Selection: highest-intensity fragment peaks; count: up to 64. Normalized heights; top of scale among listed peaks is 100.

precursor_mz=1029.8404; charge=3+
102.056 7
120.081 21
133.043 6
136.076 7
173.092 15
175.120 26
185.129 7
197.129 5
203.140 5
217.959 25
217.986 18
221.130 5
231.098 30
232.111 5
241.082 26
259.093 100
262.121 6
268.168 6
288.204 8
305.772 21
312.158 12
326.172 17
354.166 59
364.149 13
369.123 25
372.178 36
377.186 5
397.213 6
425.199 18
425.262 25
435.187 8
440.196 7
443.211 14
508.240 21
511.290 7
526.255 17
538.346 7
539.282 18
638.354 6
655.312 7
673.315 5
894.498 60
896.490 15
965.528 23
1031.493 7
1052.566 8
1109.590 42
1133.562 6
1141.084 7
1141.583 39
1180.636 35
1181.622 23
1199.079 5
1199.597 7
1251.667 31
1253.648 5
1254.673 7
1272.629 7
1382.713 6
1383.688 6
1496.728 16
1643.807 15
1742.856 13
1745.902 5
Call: EELATFDPVDN(+0.98)IVFNMAAGSAPMQLHLR (0.45) or EELATFDPVDNIVFNMAAGSAPMQLHLR picked at isotope +1 (0.45)
From protein: Apolipoprotein M (APOM, O95445)
Measured neutral mass: 3086.499 Da
What each peak is (best match):
102.056 7 a1
120.081 21 imm. F
133.043 6 ?
136.076 7 ?
173.092 15 int. AT
175.120 26 y1
185.129 7 int. LA
197.129 5 int. PV
203.140 5 ?
217.959 25 ?
217.986 18 ?
221.130 5 ?
231.098 30 a2
232.111 5 ?
241.082 26 b2-H2O
259.093 100 b2
262.121 6 int. FN
268.168 6 ?
288.204 8 y2
305.772 21 ?
312.158 12 int. DPV
326.172 17 ?
354.166 59 b3-H2O
364.149 13 int. TFD
369.123 25 ?
372.178 36 b3
377.186 5 ?
397.213 6 ?
425.199 18 b4-H2O
425.262 25 y3
435.187 8 int. ATFD
440.196 7 ?
443.211 14 b4
508.240 21 ?
511.290 7 ?
526.255 17 b5-H2O
538.346 7 y4
539.282 18 ?
638.354 6 ?
655.312 7 ?
673.315 5 b6-H2O
894.498 60 y7
896.490 15 ?
965.528 23 y8
1031.493 7 ?
1052.566 8 y9
1109.590 42 y10
1133.562 6 ?
1141.084 7 ?
1141.583 39 y21++
1180.636 35 y11
1181.622 23 ?
1199.079 5 y22++
1199.597 7 ?
1251.667 31 y12
1253.648 5 ?
1254.673 7 ?
1272.629 7 y23++
1382.713 6 y13
1383.688 6 ?
1496.728 16 y14
1643.807 15 y15
1742.856 13 y16
1745.902 5 ?

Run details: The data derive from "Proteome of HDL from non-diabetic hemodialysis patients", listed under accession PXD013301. Sampled organism(s): Homo sapiens. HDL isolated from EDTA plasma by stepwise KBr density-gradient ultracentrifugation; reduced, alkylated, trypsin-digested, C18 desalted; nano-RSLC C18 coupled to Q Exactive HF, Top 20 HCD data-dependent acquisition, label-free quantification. Proteins were subjected to digestion with trypsin.